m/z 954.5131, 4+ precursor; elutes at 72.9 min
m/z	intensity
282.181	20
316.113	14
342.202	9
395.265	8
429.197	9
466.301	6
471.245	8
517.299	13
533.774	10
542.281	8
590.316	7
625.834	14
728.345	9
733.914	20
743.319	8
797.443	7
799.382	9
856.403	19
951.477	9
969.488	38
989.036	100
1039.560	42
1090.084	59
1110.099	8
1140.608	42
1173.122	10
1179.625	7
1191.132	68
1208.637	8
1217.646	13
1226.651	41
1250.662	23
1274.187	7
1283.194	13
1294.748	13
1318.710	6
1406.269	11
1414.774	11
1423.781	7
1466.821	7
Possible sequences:
#1 LIDEAGEAGLPLAIATTTTPANLDALLQAPLGADWRR - probable
Mods: none | Chemical formula: C169H276N46O54 | Calculated monoisotopic mass: 3814.0265 Da | Precursor error: -0.8 ppm | Intensity explained: 87% | Backbone bonds with an ion: 17 of 36 | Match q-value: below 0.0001 | Order not shown by the fragments: L1-D3, G6-E7, P11-L12, P20-D24, A25-D34, W35-R37
Labelled peaks:
  282.18 internal-PLA
  316.11 internal-DEA
  342.20 b(3)
  395.27 internal-LPLA
  429.20 internal-IDEA
  466.30 internal-PLAIA
  471.25 b(4)
  517.30 y(3)
  542.28 b(5)
  728.35 b(7)
  733.91 y(13)^2+
  799.38 b(8)
  856.40 b(9)
  951.48 b(10)-18
  969.49 b(10)
  989.04 y(18)^2+
  1039.56 y(19)^2+
  1090.08 y(20)^2+
  1140.61 y(21)^2+
  1179.63 b(12)
  1191.13 y(22)^2+
  1217.65 y(23)-18^2+
  1226.65 y(23)^2+
  1250.66 b(13)
  1274.19 y(24)-18^2+
  1283.19 y(24)^2+
  1318.71 y(25)^2+
  1414.77 y(27)-18^2+
  1423.78 y(27)^2+
  1466.82 y(13)

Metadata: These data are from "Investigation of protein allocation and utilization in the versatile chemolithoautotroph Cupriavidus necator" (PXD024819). Species: Cupriavidus necator H16. Experimental condition: strain: H16 (DSM 428); genome: GCA_000009285.2; material: whole cells; setting: chemostat steady state; medium: minimal medium, ammonium limitation (fructose carbon source); dilution rate: 0.25 per hour. Protease used: trypsin. Run on Q Exactive HF, fragmented with HCD.